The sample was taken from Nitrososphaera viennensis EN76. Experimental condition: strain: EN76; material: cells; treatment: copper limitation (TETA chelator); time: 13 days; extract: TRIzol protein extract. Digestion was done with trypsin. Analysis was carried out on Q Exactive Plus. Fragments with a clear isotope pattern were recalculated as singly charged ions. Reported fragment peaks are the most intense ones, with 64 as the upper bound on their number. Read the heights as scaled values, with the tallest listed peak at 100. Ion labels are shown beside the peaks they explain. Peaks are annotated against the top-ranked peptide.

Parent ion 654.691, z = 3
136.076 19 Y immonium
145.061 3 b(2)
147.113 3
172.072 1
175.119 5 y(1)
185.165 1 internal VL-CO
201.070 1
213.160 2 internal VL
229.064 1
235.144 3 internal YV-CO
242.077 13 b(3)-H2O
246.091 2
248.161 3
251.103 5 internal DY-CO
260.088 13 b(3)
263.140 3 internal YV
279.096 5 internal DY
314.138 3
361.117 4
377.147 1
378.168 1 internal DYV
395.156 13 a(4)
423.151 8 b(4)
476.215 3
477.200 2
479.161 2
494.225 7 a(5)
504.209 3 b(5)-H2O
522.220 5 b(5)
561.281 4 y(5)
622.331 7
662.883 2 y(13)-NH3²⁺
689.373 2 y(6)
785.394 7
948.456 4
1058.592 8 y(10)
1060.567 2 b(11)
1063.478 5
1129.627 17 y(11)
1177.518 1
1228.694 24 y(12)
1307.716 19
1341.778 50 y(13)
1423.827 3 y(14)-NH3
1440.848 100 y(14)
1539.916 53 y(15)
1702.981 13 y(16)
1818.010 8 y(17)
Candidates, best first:
* GSDYVVLVAGVGRKPGMTR, 99%
Theoretical neutral mass: 1961.0517 Da
Intensity explained: 85%
Cleavages seen: 12 of 18
Residues the ladder does not order: G1-S2, G10-V11, G12-R13, P15-T18